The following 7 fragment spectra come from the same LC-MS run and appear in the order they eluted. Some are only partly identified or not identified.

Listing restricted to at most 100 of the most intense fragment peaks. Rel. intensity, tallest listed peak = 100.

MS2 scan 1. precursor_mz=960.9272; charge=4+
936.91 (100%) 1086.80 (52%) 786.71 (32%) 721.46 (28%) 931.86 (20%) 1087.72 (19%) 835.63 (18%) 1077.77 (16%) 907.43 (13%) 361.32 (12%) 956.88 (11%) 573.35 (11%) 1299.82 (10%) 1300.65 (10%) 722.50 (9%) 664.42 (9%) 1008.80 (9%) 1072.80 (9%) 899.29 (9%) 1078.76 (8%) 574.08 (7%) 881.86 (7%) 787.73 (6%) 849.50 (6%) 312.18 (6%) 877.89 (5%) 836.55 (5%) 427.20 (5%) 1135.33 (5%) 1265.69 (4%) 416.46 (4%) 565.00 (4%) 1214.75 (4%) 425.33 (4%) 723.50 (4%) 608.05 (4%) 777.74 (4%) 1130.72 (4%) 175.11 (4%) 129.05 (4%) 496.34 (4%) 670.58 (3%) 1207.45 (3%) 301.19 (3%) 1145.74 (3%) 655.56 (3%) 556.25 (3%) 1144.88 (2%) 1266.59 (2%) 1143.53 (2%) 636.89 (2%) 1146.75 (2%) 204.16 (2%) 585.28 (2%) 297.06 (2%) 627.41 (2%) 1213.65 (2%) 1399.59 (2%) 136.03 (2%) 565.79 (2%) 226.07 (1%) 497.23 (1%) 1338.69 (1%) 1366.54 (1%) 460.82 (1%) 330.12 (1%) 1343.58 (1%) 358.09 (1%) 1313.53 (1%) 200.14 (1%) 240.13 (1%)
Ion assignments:
mz,ion
936.91,prec-H3PO4++++
1086.80,b19++
786.71,y14-H3PO4++ or y13++
721.46,y6+
931.86,b24+++
835.63,y14++
1077.77,b19-H2O++
361.32,y6++
956.88,prec-H2O++++
573.35,y10++
1299.82,b23-H3PO4++
722.50,y6+ isotope
664.42,b18-H2O+++
899.29,b24-H3PO4+++ or b23+++
849.50,y7+
312.18,y2+
1135.33,b20++
1214.75,y11-H3PO4+
425.33,y3+
608.05,y11-H3PO4++
496.34,y4+
1145.74,y10+
1146.75,y10+ isotope
1399.59,b13+
497.23,y4+ isotope
Putative peptide: SSEPVREDSSGMHHENQTYPPYS(ph)PQAQPQAIHR, probability 95%
Elemental formula: C159H239N50O58PS | Protein's organism: Mus musculus

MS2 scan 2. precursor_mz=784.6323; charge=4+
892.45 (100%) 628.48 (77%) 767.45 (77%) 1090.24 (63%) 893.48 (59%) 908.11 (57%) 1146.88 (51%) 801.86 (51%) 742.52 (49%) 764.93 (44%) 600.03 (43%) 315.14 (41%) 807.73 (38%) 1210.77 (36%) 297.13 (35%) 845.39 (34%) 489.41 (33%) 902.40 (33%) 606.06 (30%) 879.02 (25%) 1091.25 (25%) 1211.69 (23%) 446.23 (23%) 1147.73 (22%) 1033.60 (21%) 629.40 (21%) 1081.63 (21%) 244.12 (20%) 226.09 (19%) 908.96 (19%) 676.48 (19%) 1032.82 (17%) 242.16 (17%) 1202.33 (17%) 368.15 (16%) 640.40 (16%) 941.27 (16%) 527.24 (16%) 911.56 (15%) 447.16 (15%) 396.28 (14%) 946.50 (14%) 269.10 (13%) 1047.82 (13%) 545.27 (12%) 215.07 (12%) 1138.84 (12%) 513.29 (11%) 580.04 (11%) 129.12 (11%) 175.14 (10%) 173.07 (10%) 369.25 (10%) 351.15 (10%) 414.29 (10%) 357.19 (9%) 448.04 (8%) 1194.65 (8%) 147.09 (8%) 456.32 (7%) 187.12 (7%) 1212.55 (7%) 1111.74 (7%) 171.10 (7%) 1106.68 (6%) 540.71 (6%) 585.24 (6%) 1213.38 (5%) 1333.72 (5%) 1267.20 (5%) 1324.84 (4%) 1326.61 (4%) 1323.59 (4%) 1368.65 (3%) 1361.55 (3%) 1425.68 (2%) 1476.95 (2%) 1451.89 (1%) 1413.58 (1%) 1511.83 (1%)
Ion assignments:
mz,ion
1090.24,y20++
908.11,y25+++
1146.88,y21++
764.93,y21+++ or b15-H2O++
315.14,b3+
807.73,y22+++
1210.77,y22++ or y11+
297.13,b3-H2O+
845.39,y23+++
902.40,y16++
606.06,y11++
879.02,y24+++
446.23,y4+
244.12,b2+
226.09,b2-H2O+
1032.82,y19++
527.24,y5-H2O+
911.56,y8+
396.28,b4-H2O+
545.27,y5+
175.14,y1+
414.29,b4+
456.32,y8++
585.24,b6-NH3+
1267.20,y23++
1323.59,y12+
1361.55,y25++
Putative peptide: ENAVSTLQLNSSSTNHQLPSDHQTVPSSR at M+1, probability 80%

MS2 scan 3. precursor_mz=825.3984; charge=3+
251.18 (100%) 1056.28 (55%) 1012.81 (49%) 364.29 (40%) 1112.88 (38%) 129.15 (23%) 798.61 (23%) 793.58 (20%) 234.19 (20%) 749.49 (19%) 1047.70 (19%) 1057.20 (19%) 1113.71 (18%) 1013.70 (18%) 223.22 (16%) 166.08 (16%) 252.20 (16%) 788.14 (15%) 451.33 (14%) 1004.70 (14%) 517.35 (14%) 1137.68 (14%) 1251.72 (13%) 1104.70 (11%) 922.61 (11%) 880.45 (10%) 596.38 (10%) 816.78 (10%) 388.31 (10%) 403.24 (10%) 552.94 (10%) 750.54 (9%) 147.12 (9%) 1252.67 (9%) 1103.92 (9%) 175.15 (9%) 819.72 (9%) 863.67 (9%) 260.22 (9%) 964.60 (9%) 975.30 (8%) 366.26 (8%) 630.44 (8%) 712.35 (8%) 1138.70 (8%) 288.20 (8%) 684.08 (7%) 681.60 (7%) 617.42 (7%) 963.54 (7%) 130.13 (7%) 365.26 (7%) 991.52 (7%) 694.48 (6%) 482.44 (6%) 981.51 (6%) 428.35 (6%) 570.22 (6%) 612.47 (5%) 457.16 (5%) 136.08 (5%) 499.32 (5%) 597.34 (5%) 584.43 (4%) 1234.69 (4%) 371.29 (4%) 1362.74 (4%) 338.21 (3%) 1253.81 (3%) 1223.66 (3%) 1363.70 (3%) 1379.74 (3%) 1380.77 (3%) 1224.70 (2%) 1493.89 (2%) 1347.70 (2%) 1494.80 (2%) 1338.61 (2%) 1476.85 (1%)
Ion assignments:
mz,ion
251.18,b2+
1056.28,y18++
1012.81,y17++
364.29,b3+
1112.88,y19++
129.15,y1-H2O+
234.19,b2-NH3+
749.49,b7+
223.22,a2+
788.14,y20+++
451.33,b4+
517.35,y4+
1137.68,y9-NH3+
1251.72,y10+
880.45,b8+
388.31,y3+
750.54,b7+ isotope
147.12,y1+
1252.67,y10+ isotope
819.72,prec-H2O+++
863.67,y14++
260.22,y2+
1138.70,y9-NH3+ isotope
963.54,b9-H2O+
365.26,b3+ isotope
981.51,b9+
612.47,b11++
136.08,Y immonium
1234.69,y10-NH3+
371.29,y3-NH3+
1362.74,y11-NH3+
1223.66,b11+
1363.70,y11-NH3+ isotope
1379.74,y11+
1380.77,y11+ isotope
1224.70,b11+ isotope
1493.89,y12+
1494.80,y12+ isotope
Putative peptide: LHISPSNMTNQN(-nh3)TPEYM(ox)EKIK, probability 40%

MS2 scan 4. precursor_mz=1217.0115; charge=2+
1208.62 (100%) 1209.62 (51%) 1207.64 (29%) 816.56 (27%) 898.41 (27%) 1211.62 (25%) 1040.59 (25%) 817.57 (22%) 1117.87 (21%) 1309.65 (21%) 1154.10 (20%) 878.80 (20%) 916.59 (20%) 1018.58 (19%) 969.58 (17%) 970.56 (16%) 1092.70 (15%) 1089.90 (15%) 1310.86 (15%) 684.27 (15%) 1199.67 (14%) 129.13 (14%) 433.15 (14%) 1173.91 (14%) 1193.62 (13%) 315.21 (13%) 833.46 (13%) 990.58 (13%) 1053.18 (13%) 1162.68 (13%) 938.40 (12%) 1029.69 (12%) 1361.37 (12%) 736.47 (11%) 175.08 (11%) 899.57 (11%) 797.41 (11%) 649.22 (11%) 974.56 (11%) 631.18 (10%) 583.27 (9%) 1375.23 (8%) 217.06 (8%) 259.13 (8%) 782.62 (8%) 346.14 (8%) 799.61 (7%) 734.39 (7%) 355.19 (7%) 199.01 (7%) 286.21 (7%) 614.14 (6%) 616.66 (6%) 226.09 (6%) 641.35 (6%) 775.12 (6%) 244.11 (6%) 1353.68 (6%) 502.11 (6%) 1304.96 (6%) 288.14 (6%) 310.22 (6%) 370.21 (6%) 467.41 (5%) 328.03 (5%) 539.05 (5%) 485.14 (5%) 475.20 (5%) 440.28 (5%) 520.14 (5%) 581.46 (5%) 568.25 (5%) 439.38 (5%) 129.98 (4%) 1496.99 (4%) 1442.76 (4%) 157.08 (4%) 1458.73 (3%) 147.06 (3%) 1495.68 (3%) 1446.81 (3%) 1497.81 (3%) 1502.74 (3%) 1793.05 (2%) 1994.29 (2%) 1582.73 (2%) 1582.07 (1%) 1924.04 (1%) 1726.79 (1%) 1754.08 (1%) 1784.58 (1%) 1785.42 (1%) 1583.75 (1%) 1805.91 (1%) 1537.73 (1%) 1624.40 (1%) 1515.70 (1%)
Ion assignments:
mz,ion
1208.62,y12+
1209.62,y12+ isotope
898.41,y8+
1211.62,y13-H3PO4+
1040.59,y10+
1309.65,y13+
969.58,y9+
684.27,y6+
129.13,y1-H2O+
433.15,b4+
315.21,y3+
938.40,b9+
175.08,b2+
899.57,y8+ isotope
797.41,y7+
649.22,b6+
631.18,b6-H2O+
583.27,y5+
286.21,b3-H2O+
502.11,b5-H2O+
485.14,y5-H3PO4+
520.14,b5+
157.08,b2-H2O+
1495.68,y15+
1582.73,y16+
1583.75,y16+ isotope
Putative peptide: SSEESESDSGETPAAATLTTS(ph)PAK, probability 90% / SSEESESDSGETPAAATLTT(ph)SPAK, probability 5%
Elemental formula: C94H154N25O48P | Protein's organism: Mus musculus

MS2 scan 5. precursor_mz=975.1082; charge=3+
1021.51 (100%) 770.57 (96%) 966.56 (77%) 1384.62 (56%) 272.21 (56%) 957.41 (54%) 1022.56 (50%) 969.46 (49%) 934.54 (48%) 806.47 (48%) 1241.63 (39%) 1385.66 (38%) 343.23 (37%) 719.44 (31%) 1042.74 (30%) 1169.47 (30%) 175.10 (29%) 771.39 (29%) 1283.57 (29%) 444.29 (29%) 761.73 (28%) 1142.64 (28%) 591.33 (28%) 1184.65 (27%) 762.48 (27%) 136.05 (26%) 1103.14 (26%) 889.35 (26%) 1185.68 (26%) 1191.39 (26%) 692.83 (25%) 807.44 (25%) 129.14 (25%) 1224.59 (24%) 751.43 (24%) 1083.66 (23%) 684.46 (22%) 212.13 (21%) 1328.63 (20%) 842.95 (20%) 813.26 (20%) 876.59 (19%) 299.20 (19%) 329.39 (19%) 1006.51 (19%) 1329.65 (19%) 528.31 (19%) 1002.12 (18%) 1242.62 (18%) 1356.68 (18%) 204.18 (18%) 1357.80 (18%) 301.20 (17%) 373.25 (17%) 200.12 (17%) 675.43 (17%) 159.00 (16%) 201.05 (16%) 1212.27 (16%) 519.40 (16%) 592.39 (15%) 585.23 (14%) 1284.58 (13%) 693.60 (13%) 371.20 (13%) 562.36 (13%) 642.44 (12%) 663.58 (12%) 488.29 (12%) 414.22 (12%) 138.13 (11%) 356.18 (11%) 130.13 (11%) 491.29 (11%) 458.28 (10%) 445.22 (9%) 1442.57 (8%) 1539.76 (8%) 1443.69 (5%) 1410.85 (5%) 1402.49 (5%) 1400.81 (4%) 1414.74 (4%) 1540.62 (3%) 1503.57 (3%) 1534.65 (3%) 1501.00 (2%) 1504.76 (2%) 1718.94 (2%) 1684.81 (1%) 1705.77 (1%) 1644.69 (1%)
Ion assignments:
mz,ion
1021.51,y9+
770.57,y14++
1384.62,b13+
272.21,y2+
1022.56,y9+ isotope
969.46,prec-H2O+++
934.54,y8+
806.47,y7+
1241.63,y11+
1385.66,b13+ isotope
343.23,y3+
719.44,y6+
1169.47,b11+
175.10,y1+
1283.57,b12+
444.29,y4+
591.33,y5+
1184.65,y10+
136.05,Y immonium
1103.14,b21++
692.83,b13++
807.44,y7+ isotope
1224.59,y11-NH3+
751.43,b7+
1328.63,y12+
1329.65,y12+ isotope
1242.62,y11+ isotope
585.23,b11++
1284.58,b12+ isotope
642.44,b12++
414.22,b5-H2O+
445.22,y4+ isotope
1442.57,y13+
1539.76,y14+
1443.69,y13+ isotope
1540.62,y14+ isotope
Putative peptide: GGYD(-h2o)GYRPSFSNTPNSGYSQSQFTAPR, probability 80%

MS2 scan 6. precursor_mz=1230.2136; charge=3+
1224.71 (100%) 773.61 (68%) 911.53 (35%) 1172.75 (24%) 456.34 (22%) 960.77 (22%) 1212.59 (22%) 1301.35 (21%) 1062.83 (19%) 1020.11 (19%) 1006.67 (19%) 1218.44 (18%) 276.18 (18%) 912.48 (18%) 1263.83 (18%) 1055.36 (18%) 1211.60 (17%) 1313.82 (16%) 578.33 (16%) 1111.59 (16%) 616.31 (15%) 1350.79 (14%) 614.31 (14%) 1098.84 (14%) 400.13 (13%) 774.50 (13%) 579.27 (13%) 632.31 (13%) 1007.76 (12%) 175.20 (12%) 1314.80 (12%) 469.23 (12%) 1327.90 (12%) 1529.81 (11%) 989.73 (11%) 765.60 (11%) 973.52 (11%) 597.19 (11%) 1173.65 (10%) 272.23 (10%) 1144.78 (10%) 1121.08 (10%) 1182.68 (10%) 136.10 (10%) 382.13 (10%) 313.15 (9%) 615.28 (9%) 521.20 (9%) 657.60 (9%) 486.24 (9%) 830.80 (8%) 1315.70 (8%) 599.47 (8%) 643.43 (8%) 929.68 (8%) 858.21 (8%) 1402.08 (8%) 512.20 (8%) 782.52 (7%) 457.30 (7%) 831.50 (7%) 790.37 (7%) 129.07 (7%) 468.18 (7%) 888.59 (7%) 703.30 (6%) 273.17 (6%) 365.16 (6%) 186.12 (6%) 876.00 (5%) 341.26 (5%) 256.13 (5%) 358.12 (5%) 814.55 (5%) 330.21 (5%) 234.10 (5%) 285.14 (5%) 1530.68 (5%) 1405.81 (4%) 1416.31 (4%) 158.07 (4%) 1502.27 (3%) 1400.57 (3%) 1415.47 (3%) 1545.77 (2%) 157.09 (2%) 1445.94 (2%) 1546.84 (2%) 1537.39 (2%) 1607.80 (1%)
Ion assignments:
mz,ion
1006.67,y20++
276.18,y2+
1263.83,y25++
1111.59,y10+
616.31,y5+
1098.84,y22++
175.20,y1+
469.23,y8++
1327.90,y26++
1529.81,y14+
765.60,y14++
1182.68,y11+
136.10,Y immonium
929.68,y18++
512.20,b4+
790.37,y7+
703.30,y6+
365.16,b3+
1530.68,y14+ isotope
158.07,y1-NH3+
157.09,y1-H2O+
Putative peptide: YSNFSSNSFQSSRPSPGPSGSPSYASSFSSPQDTR at M+1, probability 80% / QGSGSSQPMEVQEGYGFGSDDPYSSAEPHVSGMKR, probability 5%

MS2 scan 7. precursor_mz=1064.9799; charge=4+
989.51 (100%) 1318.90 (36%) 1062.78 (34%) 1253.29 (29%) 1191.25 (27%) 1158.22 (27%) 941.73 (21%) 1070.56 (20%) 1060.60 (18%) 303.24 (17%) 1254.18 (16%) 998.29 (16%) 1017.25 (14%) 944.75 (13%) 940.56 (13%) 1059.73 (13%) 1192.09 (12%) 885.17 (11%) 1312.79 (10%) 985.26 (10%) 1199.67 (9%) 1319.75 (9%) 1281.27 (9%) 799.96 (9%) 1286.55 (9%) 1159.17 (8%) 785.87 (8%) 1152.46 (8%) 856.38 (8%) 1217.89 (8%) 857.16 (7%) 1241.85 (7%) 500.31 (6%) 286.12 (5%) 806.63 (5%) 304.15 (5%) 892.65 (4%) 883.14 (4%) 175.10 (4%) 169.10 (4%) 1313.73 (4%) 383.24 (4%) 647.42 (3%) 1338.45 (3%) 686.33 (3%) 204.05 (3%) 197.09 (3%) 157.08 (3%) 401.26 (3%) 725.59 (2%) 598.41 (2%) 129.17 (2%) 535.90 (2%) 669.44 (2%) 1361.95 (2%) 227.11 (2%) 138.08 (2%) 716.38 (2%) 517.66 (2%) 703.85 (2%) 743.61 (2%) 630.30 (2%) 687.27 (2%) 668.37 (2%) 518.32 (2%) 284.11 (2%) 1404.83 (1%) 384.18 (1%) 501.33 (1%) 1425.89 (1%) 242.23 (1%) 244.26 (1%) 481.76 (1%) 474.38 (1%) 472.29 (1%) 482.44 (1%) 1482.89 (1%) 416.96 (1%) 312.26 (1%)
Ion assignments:
mz,ion
1318.90,b35+++
1253.29,y32+++
1191.25,y31+++
1158.22,y30+++
1060.60,prec-H2O++++
303.24,y2+
1152.46,b10+
500.31,b5+
892.65,y23+++
883.14,y14++
383.24,b4-H2O+
647.42,y5+
1338.45,y23++
686.33,b6+
669.44,b12++
687.27,b6+ isotope
501.33,b5+ isotope
Putative peptide: SSEPVWVDDHQGLMGHGTTITDKWETQADSHYTQDQR at M+1, probability 65% / SSEPVWVDDHQGLMGHGTTITDKWETQ(deam)ADSHYTQDQR, probability 10% / SSEPVWVDDHQ(deam)GLMGHGTTITDKWETQADSHYTQDQR, probability 5%
Protein's organism: Mus musculus

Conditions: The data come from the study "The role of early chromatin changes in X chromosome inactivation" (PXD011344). The sample analysed here came from Mus musculus. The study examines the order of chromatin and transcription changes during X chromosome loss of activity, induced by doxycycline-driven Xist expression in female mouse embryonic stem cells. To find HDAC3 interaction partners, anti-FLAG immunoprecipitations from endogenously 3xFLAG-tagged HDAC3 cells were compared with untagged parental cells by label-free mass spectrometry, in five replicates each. The sample: strain: TX1072 female embryonic stem cell line or derived clone; material: embryonic stem cell nuclear extract; extract: anti-FLAG immunoprecipitation, on-bead digest. The protein sample was treated with trypsin for digestion. Recorded with HCD fragmentation (instrument: Orbitrap Fusion). Fragment tolerance: 0.5 m/z.